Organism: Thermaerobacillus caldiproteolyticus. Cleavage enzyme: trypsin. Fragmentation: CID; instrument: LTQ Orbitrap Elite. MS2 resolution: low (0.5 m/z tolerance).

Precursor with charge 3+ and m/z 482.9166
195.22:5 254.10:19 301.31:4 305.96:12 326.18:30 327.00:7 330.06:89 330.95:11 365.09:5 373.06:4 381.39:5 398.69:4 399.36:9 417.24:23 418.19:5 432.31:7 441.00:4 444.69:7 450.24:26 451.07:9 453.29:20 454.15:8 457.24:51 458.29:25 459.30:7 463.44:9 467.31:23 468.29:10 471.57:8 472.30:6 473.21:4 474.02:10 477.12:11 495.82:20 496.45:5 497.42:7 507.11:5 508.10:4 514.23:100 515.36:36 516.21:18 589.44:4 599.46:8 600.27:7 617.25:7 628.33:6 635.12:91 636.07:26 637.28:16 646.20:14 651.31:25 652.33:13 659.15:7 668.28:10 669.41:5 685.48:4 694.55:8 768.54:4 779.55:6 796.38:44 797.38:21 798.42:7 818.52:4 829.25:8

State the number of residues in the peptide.
13 residues in total.

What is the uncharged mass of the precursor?
1445.728 Da = 3 × (m/z − 1.00728).

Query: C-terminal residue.
R (arginine).

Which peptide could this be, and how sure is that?
RPYPPGQHGPGQR (near certain)

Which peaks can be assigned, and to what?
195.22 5 ?
254.10 19 b2
301.31 4 ?
305.96 12 ?
326.18 30 ?
327.00 7 ?
330.06 89 ?
330.95 11 ?
365.09 5 ?
373.06 4 ?
381.39 5 ?
398.69 4 ?
399.36 9 ?
417.24 23 b3
418.19 5 b3 13C
432.31 7 ?
441.00 4 ?
444.69 7 ?
450.24 26 ?
451.07 9 ?
453.29 20 ?
454.15 8 ?
457.24 51 y4
458.29 25 ?
459.30 7 ?
463.44 9 ?
467.31 23 y9(2+) or b8(2+)
468.29 10 ?
471.57 8 ?
472.30 6 ?
473.21 4 ?
474.02 10 ?
477.12 11 parent-H2O(3+)
495.82 20 b9(2+)
496.45 5 ?
497.42 7 ?
507.11 5 ?
508.10 4 ?
514.23 100 y5 or b4
515.36 36 ?
516.21 18 ?
589.44 4 ?
599.46 8 ?
600.27 7 ?
617.25 7 ?
628.33 6 ?
635.12 91 ?
636.07 26 ?
637.28 16 ?
646.20 14 y12(2+)
651.31 25 y6
652.33 13 y6 13C
659.15 7 ?
668.28 10 b6
669.41 5 b6 13C
685.48 4 ?
694.55 8 ?
768.54 4 ?
779.55 6 ?
796.38 44 b7
797.38 21 b7 13C
798.42 7 ?
818.52 4 ?
829.25 8 ?

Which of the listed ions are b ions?
b2, b3, b6, b7 and b9.

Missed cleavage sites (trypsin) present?
Count: 0.

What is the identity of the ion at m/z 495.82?
The ion at m/z 495.82 is b9(2+), corresponding to the first 9 residues (RPYPPGQHG), charge 2+.

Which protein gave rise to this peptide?
Small ribosomal subunit protein uS4 (rpsD, A0A7V9Z4C1), residues 29 to 41.